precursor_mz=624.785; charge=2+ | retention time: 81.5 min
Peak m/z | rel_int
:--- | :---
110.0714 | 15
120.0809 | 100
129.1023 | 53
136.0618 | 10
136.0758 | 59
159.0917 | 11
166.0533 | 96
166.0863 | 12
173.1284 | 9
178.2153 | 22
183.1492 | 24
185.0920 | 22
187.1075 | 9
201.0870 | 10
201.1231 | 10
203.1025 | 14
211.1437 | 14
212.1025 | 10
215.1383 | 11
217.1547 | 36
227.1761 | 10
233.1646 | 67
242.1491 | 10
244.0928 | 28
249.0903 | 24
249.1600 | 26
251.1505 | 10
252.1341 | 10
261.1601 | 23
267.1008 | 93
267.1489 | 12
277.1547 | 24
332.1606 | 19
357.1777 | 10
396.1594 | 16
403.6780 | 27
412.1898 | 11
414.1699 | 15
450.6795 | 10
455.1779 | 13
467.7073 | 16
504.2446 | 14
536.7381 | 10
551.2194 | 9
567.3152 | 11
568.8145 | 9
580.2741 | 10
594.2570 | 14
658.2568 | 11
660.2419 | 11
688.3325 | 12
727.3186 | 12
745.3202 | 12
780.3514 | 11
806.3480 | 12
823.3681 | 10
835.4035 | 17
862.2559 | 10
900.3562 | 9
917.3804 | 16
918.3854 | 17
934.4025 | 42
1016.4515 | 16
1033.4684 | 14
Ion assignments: y1 166.05, y2 267.10, y3 414.17, y6 745.32, b2 261.16, b4 504.24, b6 688.33, b7 835.40, y2-CH4SO 203.10, y2-H2O 249.09, y3-H2O 396.16, y6-H2O 727.32, a2 233.16, int. PSF 332.16, int. LQD 357.18, int. PSFFT 580.27, immonium F 120.08
Sequences that fit:
#1 FLQDPSFFTM[+15.9949] (confidence 0.99)
Modified residues: oxidation on M10 | Matched intensity: 42% | Bond coverage: 6 of 9 | Protein: Peroxiredoxin-like 2A (PRXL2A, Q9BRX8) | Neutral mass: 1247.555 Da

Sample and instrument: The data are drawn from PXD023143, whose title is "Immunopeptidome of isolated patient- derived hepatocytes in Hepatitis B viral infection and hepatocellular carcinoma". Organism of origin: Homo sapiens. The peptides under study were measured in the absence of a protease digestion step. Instrument: Orbitrap Fusion Lumos; fragmentation: HCD.